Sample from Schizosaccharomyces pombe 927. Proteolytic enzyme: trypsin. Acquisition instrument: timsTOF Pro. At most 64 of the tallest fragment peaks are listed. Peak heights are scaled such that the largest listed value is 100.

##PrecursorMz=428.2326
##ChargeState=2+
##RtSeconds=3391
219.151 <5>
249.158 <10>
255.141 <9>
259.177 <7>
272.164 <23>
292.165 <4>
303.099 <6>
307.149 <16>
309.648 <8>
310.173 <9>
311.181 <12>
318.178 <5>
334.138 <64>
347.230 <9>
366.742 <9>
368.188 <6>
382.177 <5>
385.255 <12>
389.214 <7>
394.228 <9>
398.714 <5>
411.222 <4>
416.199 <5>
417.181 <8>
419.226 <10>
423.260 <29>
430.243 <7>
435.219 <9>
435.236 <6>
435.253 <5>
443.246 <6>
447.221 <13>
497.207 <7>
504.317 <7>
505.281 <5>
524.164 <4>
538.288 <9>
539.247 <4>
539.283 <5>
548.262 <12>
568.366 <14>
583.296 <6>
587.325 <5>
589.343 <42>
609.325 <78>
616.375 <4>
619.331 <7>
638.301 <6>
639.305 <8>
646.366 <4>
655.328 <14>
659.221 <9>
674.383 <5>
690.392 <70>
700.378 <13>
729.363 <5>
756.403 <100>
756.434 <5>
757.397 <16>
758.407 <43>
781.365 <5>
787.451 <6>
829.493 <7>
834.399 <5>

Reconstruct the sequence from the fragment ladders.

The precursor at m/z 428.2326, charge 2+, has a neutral mass of 854.451 Da.

For the y series, read from the C-terminus and start from water plus a proton (19.018):
y2 310.173: +291.155 = possibly K + Y
y3 423.260: +113.087 = L/I
y4 538.288: +115.028 = D
y5 609.325: +71.037 = A
y6 756.403: +147.078 = F
From: last y ion; to: whole peptide (MH+); difference: 99.05 = V

Reading, N- to C-terminus: VFADL<gap 291.155> (unresolved stretches are given as masses). L is written for L/I.

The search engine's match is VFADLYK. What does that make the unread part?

291.155: YK, 291.158 by calculation
Whole peptide: calculated 854.454 Da, measured 854.451.

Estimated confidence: 0.99
What each peak is:
219.151 a2
292.165 y2-H2O
310.173 y2
318.178 b3
334.138 int. FAD
419.226 parent-H2O++
423.260 y3
447.221 int. FADL
538.288 y4
609.325 y5
756.403 y6